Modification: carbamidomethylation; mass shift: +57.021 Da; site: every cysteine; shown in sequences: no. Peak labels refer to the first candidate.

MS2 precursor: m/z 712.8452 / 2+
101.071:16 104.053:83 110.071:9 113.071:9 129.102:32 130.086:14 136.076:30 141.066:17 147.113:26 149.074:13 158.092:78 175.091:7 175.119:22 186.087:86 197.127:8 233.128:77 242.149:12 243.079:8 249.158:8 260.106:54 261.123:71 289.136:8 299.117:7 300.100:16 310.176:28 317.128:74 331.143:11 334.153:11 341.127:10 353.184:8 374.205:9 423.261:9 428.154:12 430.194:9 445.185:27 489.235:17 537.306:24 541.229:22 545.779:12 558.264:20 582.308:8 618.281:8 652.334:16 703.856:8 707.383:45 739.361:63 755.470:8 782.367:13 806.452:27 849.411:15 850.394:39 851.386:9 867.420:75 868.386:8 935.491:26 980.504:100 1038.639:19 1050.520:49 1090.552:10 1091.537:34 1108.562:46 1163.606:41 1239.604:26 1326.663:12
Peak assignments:
- y1 +K, 147.113
- y2 +Y, 310.176
- y3 +L, 423.261
- y4 +N, 537.306
- y5 +D, 652.334
- y6 +S, 739.361
- y7 +Q, 867.420
- y8 +I, 980.504
- y9 +Q, 1108.562
- y10 +M, 1239.604
- b2 +NA, 186.087
- b3 +M, 317.128
- b4 +Q, 445.185
- y1-H2O, 129.102
- y1-NH3, 130.086
- y7-H2O, 849.411
- y7-NH3, 850.394
- y9-H2O, 1090.552
- y9-NH3, 1091.537
- y9-H2O++, 545.779
- b3-H2O, 299.117
- b3-NH3, 300.100
- a2, 158.092
- a3, 289.136
- internal QI, 242.149
- internal MQ, 260.106
- internal AMQ, 331.143
- internal SDNL, 430.194
- Imm-Q, 101.071
- Imm-M, 104.053
- Imm-Y, 136.076
Suggested sequence: NAMQIQSDNLYK [almost certain]
Mods: none | Chemical formula: C60H97N17O21S

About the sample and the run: Sample origin: Mus musculus. Recorded for this sample: genotype: wild type; material: skeletal muscle; extract: integral membrane fraction (carbonate-extracted); time: adult. The peptides result from digestion with trypsin.